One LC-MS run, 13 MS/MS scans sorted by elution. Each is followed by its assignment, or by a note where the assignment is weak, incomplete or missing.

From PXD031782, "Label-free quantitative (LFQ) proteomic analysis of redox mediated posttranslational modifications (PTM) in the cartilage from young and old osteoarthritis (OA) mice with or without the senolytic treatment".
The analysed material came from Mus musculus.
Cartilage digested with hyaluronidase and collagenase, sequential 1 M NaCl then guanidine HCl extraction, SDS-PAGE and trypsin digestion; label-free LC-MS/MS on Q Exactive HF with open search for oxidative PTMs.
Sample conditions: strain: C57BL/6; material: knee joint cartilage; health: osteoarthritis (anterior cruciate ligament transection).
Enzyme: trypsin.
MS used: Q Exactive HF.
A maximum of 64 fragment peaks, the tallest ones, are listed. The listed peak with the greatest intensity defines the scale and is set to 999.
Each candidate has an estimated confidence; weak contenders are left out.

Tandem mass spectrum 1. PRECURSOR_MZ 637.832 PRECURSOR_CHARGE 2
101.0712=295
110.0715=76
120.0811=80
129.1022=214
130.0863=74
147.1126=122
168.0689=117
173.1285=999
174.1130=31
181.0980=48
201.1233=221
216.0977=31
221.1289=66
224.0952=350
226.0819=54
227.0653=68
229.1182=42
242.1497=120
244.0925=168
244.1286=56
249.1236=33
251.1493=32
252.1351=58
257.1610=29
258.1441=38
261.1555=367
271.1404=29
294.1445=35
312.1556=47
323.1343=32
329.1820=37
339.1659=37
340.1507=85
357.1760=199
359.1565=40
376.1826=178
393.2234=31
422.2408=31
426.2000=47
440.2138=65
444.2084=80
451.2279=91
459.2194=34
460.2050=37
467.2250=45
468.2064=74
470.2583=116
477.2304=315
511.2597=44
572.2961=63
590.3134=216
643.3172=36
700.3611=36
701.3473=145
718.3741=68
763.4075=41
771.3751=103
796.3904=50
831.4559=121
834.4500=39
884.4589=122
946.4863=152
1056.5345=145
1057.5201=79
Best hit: SLQDLQLTN[+0.9840]NK
Confidence in the match: strong, 95%
Other possibilities: SLQDLQLTNN[+0.9840]K [very weak, 5%]
Same sequence; the site is what is uncertain.
Mods: deamidation on N9; Backbone bonds with an ion: 9 of 10; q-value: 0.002; Precursor neutral mass: 1273.649 Da
Identified fragments for the first candidate:
  147.11 y1
  261.16 y2
  376.18 y3
  477.23 y4
  590.31 y5
  718.37 y6
  831.46 y7
  946.49 y8
  201.12 b2
  329.18 b3
  444.21 b4
  129.10 y1-H2O
  130.09 y1-NH3
  244.13 y2-NH3
  359.16 y3-NH3
  459.22 y4-H2O
  460.21 y4-NH3
  700.36 y6-H2O
  701.35 y6-NH3
  1056.53 y9-H2O
  1057.52 y9-NH3
  312.16 b3-NH3
  426.20 b4-H2O
  173.13 a2
  216.10 internal QD-CO
  229.12 internal DL
  242.15 internal LQ
  244.09 internal QD
  357.18 internal LQD
  470.26 internal LQDL
  101.07 imm Q

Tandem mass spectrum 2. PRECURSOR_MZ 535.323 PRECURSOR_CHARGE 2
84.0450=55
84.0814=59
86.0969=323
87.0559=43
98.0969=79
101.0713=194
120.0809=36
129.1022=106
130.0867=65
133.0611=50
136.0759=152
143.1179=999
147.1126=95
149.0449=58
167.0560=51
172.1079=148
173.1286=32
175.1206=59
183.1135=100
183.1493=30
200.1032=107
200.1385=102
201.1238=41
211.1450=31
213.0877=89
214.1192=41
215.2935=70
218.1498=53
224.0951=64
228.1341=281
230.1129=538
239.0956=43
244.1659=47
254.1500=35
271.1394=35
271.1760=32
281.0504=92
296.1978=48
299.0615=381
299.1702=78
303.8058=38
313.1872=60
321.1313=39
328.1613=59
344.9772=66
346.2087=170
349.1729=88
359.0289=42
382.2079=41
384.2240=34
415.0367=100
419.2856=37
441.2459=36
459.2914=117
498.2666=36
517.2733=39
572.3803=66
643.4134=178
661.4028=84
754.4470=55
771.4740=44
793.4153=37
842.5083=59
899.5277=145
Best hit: [+57.0215]-LGAQALLGAAK
Confidence in the match: strong, 85%
Mods: carbamidomethylation on the N-terminus; Backbone bonds with an ion: 9 of 10; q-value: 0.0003; Precursor neutral mass: 1068.631 Da
Identified fragments:
  147.11 y1
  218.15 y2
  346.21 y4
  459.29 y5
  572.38 y6
  643.41 y7
  771.47 y8
  842.51 y9
  899.53 y10
  228.13 b2
  299.17 b3
  498.27 b5
  129.10 y1-H2O
  130.09 y1-NH3
  201.12 y2-NH3
  754.45 y8-NH3
  143.12 a1
  200.14 a2
  271.18 a3
  172.11 internal AQ-CO
  200.10 internal AQ
  271.14 internal AQA
  313.19 internal QAL
  328.16 internal GAQA
  384.22 internal AQAL
  84.05 imm Q-NH3
  84.08 imm K-NH3
  86.10 imm L/I
  101.07 imm Q

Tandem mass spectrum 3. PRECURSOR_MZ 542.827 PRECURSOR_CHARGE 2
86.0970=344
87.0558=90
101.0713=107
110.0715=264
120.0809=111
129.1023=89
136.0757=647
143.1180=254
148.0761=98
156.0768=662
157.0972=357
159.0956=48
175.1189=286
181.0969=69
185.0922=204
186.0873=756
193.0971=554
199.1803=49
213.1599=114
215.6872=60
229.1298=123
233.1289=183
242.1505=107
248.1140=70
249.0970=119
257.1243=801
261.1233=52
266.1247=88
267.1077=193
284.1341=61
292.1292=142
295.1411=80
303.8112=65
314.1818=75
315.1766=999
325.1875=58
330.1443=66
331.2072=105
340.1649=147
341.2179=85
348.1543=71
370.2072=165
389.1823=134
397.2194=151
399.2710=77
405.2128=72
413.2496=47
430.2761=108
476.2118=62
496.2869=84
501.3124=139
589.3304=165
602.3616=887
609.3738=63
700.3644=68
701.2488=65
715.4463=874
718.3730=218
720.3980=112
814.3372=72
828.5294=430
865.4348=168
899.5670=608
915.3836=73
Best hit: [+57.0215]-GAALITAVGVR
Confidence in the match: moderate, 70%
Precursor neutral mass: 1083.639 Da
Identified fragments:
  175.12 y1
  331.21 y3
  430.28 y4
  501.31 y5
  602.36 y6
  715.45 y7
  828.53 y8
  899.57 y9
  186.09 b2
  257.12 b3
  370.21 b4
  314.18 y3-NH3
  413.25 y4-NH3
  87.06 a1
  229.13 a3
  129.10 internal VG-CO
  157.10 internal VG
  86.10 imm L/I

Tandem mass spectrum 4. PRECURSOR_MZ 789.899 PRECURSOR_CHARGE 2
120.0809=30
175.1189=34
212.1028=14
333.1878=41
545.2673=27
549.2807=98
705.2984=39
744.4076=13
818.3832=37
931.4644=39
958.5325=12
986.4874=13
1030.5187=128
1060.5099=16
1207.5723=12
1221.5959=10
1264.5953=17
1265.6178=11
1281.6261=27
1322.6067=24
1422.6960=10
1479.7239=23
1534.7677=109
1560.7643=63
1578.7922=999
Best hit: VPTPNVSVVDLTC[+57.0215]R plus a sodium ion in place of a proton (+21.982 Da), site not determined
Confidence in the match: weak, 40%
Precursor neutral mass: 1577.783 Da
Identified fragments:
  175.12 y1
  549.28 y4
  1281.63 y11
  1479.72 y13
  1030.52 b10
  1264.60 y11-NH3
  1578.79 precursor

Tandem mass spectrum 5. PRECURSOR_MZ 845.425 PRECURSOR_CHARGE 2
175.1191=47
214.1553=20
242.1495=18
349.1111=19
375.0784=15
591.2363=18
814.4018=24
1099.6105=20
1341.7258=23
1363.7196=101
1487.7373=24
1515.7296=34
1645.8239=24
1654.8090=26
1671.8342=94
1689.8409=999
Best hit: GPGDLEAPTNLVISER plus a sodium ion in place of a proton (+21.982 Da), site not determined
Confidence in the match: weak, 40%
Precursor neutral mass: 1688.835 Da
Identified fragments:
  175.12 y1
  1099.61 y10
  1363.72 y12
  591.24 b6
  1515.73 b15
  1487.74 a15
  1689.84 precursor

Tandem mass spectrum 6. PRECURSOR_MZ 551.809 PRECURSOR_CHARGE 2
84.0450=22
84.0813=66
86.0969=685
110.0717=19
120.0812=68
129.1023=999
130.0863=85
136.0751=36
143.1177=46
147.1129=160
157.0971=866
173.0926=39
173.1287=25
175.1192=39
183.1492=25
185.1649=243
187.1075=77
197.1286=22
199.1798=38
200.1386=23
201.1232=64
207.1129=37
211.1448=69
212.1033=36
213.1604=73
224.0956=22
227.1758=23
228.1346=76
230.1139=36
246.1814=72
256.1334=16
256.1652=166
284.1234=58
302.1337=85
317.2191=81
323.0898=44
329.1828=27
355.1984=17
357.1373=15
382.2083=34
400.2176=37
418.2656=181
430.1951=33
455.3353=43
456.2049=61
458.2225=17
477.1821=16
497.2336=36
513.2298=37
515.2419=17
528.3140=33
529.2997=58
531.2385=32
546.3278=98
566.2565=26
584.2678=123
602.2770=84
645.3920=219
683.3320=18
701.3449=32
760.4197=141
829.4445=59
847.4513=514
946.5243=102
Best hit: [+43.0058]-LVSDVQTAVK
Confidence in the match: strong, 85%
Mods: carbamylation on the N-terminus; Backbone bonds with an ion: 9 of 9; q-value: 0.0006; Precursor neutral mass: 1101.603 Da
Identified fragments:
  147.11 y1
  246.18 y2
  317.22 y3
  418.27 y4
  546.33 y5
  645.39 y6
  760.42 y7
  847.45 y8
  946.52 y9
  157.10 b1
  256.17 b2
  458.22 b4
  130.09 y1-NH3
  528.31 y5-H2O
  529.30 y5-NH3
  829.44 y8-H2O
  129.10 a1
  173.09 internal TA
  187.11 internal VS
  200.14 internal VQ-CO
  212.10 internal QT-H2O
  228.13 internal VQ
  230.11 internal QT
  284.12 internal VSD-H2O
  302.13 internal VSD
  329.18 internal VQT
  400.22 internal VQTA
  430.20 internal SDVQ
  84.05 imm Q-NH3
  84.08 imm K-NH3
  86.10 imm L/I

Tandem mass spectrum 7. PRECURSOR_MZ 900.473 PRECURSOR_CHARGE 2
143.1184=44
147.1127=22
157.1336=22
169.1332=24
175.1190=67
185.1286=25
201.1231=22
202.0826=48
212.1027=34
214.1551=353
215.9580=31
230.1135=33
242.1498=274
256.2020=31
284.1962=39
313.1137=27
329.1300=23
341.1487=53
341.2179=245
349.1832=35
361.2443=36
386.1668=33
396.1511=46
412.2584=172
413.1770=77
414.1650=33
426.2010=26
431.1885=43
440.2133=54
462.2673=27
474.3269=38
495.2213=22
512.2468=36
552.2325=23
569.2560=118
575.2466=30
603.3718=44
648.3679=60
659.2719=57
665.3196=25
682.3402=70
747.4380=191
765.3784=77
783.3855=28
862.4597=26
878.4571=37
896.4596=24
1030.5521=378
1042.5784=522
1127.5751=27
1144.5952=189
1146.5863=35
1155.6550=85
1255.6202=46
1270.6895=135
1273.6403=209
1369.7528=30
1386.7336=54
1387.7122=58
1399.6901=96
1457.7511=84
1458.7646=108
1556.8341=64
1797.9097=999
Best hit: SNQTVDIPENVEITLK
Confidence in the match: very strong, 99%
Mods: none; Backbone bonds with an ion: 9 of 15; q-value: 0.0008; Precursor neutral mass: 1798.931 Da
Identified fragments:
  147.11 y1
  361.24 y3
  474.33 y4
  603.37 y5
  1042.58 y9
  1155.66 y10
  1270.69 y11
  1369.75 y12
  202.08 b2
  431.19 b4
  313.11 b3-NH3
  413.18 b4-H2O
  414.17 b4-NH3
  512.25 b5-H2O

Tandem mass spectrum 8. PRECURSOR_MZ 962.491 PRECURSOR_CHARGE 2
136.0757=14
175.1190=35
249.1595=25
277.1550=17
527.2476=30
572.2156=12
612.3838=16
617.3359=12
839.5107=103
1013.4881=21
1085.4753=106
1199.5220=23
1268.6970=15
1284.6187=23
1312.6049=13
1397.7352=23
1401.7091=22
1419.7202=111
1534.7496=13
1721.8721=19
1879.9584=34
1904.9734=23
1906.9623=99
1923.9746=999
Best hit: LYIDETVNDNIPLNLR, carrying a sodium ion in place of a proton (+21.982 Da) at an undetermined site
Confidence in the match: strong, 90%
Precursor neutral mass: 1922.967 Da
Identified fragments:
  175.12 y1
  612.38 y5
  839.51 y7
  1268.70 y11
  1419.72 y12
  1534.75 y13
  277.16 b2
  1085.48 b9
  1199.52 b10
  1312.60 b11
  1401.71 y12-H2O
  249.16 a2
  1923.97 precursor
  136.08 imm Y

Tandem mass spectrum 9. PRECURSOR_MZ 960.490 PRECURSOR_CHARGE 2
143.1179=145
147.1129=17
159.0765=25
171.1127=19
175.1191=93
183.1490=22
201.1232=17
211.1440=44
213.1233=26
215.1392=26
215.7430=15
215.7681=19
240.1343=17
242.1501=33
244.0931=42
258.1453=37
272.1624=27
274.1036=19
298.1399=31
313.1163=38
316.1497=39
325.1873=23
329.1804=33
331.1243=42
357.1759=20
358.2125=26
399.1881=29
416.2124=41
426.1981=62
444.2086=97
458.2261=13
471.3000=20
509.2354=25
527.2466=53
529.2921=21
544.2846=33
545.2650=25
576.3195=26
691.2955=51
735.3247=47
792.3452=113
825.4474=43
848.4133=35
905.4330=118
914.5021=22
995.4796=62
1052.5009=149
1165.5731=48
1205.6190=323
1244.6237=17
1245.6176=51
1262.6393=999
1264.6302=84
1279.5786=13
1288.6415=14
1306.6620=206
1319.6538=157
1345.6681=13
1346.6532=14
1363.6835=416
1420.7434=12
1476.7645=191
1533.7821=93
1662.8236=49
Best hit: LSDAGITPLFLTSQE[+57.0215]DR
Confidence in the match: weak, 45%
Other possibilities: LSDAGITPLFLTSQED[+57.0215]R [very weak, 30%]
Same sequence; the site is what is uncertain.
Precursor neutral mass: 1918.965 Da
Identified fragments for the first candidate:
  175.12 y1
  691.30 y5
  792.35 y6
  905.43 y7
  1052.50 y8
  1165.57 y9
  1262.64 y10
  1363.68 y11
  1476.76 y12
  1533.78 y13
  201.12 b2
  316.15 b3
  444.21 b5
  1244.62 y10-H2O
  1245.62 y10-NH3
  1345.67 y11-H2O
  1346.65 y11-NH3
  298.14 b3-H2O
  426.20 b5-H2O
  416.21 a5
  143.12 internal GI-CO
  171.11 internal GI
  183.15 internal PL-CO
  211.14 internal PL
  215.14 internal IT
  242.15 internal AGI
  244.09 internal DAG
  272.16 internal GIT
  274.10 internal SDA
  331.12 internal SDAG
  357.18 internal DAGI
  358.21 internal PLF

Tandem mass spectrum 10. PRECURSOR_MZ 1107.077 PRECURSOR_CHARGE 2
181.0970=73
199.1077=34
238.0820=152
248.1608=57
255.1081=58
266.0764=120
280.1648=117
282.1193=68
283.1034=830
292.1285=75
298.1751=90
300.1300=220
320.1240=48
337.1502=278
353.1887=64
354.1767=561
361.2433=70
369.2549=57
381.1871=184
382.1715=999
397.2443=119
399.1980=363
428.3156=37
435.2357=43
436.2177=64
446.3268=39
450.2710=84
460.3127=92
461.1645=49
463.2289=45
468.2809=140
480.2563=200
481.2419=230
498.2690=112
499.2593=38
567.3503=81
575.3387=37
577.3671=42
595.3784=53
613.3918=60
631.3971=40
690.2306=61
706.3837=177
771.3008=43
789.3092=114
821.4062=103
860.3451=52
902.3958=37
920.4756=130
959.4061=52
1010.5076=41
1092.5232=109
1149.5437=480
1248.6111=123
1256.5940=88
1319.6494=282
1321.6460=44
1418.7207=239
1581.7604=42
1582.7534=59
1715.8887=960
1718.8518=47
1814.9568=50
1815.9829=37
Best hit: [+57.0215]-QNVVPTVVAVGGDVDMDVLTK
Confidence in the match: moderate, 65%
Precursor neutral mass: 2212.139 Da
Identified fragments:
  248.16 y2
  361.24 y3
  460.31 y4
  575.34 y5
  706.38 y6
  821.41 y7
  920.48 y8
  1092.52 y10
  1149.54 y11
  1248.61 y12
  1319.65 y13
  1418.72 y14
  1715.89 y17
  1814.96 y18
  300.13 b2
  399.20 b3
  498.27 b4
  282.12 b2-H2O
  283.10 b2-NH3
  381.19 b3-H2O
  382.17 b3-NH3
  480.26 b4-H2O
  481.24 b4-NH3
  181.10 internal PT-H2O
  199.11 internal PT
  280.16 internal VPT-H2O
  298.18 internal VPT
  397.24 internal VVPT
  468.28 internal PTVVA
  567.35 internal PTVVAV

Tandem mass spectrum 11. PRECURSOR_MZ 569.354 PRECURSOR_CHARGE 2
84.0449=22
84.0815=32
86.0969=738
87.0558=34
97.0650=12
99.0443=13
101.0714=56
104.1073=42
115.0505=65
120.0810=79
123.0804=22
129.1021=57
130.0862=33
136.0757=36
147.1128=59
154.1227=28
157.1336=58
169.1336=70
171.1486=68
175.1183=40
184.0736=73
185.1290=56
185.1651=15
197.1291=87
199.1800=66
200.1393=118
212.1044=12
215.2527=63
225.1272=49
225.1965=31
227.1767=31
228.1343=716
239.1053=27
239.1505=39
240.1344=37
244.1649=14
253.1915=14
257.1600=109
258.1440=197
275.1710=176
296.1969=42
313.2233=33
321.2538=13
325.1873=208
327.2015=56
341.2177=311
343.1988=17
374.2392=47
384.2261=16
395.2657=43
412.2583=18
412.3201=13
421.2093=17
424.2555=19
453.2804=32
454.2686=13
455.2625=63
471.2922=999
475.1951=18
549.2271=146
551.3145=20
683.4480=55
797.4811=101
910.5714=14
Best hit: [+43.0058]-ALLNLVPVQK
Confidence in the match: strong, 90%
Mods: carbamylation on the N-terminus; Backbone bonds with an ion: 8 of 9; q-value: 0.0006; Precursor neutral mass: 1136.693 Da
Identified fragments:
  147.11 y1
  275.17 y2
  374.24 y3
  471.29 y4
  683.45 y6
  797.48 y7
  910.57 y8
  115.05 b1
  228.13 b2
  341.22 b3
  455.26 b4
  129.10 y1-H2O
  130.09 y1-NH3
  257.16 y2-H2O
  258.14 y2-NH3
  453.28 y4-H2O
  454.27 y4-NH3
  551.31 b5-NH3
  87.06 a1
  200.14 a2
  313.22 a3
  169.13 internal VP-CO
  197.13 internal VP
  199.18 internal LL-CO
  227.18 internal LL
  296.20 internal VPV
  325.19 internal PVQ
  327.20 internal NLV
  424.26 internal NLVP
  84.04 imm Q-NH3
  84.08 imm K-NH3
  86.10 imm L/I
  101.07 imm Q

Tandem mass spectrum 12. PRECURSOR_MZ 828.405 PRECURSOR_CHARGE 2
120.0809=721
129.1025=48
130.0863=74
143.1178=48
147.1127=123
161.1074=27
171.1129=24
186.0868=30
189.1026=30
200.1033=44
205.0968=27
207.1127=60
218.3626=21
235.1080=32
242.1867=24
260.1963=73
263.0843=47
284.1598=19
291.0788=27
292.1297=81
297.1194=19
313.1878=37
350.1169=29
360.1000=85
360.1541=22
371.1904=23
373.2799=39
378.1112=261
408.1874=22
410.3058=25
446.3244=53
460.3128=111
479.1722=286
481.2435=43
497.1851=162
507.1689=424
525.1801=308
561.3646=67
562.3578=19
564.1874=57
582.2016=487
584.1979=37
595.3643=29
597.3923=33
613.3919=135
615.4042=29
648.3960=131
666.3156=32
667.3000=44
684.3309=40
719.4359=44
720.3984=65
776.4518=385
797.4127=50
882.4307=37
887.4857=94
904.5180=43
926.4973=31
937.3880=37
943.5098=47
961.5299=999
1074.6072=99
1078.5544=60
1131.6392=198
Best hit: C[+39.9949]FSFGIGQGASTSLIK
Confidence in the match: moderate, 75%
Precursor neutral mass: 1654.795 Da
Identified fragments:
  147.11 y1
  260.20 y2
  373.28 y3
  460.31 y4
  561.36 y5
  648.40 y6
  719.44 y7
  776.45 y8
  904.52 y9
  961.53 y10
  1074.61 y11
  1131.64 y12
  291.08 b2
  378.11 b3
  525.18 b4
  582.20 b5
  937.39 b9
  129.10 y1-H2O
  130.09 y1-NH3
  242.19 y2-H2O
  887.49 y9-NH3
  943.51 y10-H2O
  360.10 b3-H2O
  507.17 b4-H2O
  564.19 b5-H2O
  263.08 a2
  350.12 a3
  497.19 a4
  143.12 internal GI-CO
  171.11 internal GI
  186.09 internal GQ
  205.10 internal FG
  207.11 internal FS-CO
  235.11 internal FS
  292.13 internal SFG
  120.08 imm F

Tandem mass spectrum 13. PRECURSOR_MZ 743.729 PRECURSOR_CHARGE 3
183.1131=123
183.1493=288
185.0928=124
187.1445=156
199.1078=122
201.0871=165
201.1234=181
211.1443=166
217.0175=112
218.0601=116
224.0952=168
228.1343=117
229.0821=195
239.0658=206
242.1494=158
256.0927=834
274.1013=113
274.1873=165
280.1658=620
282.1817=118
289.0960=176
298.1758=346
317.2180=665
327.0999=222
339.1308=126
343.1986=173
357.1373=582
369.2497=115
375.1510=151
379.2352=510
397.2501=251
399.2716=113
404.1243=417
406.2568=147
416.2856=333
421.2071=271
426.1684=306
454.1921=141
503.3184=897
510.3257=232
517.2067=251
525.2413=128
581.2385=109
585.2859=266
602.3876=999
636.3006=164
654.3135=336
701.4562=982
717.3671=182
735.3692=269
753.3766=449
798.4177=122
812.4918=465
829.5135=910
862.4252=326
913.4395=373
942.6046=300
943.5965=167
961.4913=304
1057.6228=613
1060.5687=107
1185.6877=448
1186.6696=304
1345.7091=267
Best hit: [+57.0215]-DTTPLSVLC[+57.0215]GADIQVVSVGIK
Confidence in the match: moderate, 70%
Precursor neutral mass: 2228.165 Da
Identified fragments:
  317.22 y3
  416.29 y4
  503.32 y5
  602.39 y6
  701.46 y7
  829.51 y8
  942.60 y9
  1057.62 y10
  1185.69 y12
  1345.71 y13
  274.10 b2
  375.15 b3
  585.29 b5
  812.49 y8-NH3
  406.26 y8-H2O²⁺
  256.09 b2-H2O
  357.14 b3-H2O
  454.19 b4-H2O
  654.31 b6-H2O
  753.38 b7-H2O
  183.11 internal LS-H2O
  183.15 internal PL-CO
  199.11 internal TP
  201.12 internal LS
  211.14 internal PL
  218.06 internal C[+57.0215]G
  228.13 internal QV
  242.15 internal IQ
  280.17 internal PLS-H2O
  289.10 internal C[+57.0215]GA
  298.18 internal PLS
  343.20 internal VSVG
  404.12 internal C[+57.0215]GAD
  510.33 internal PLSVL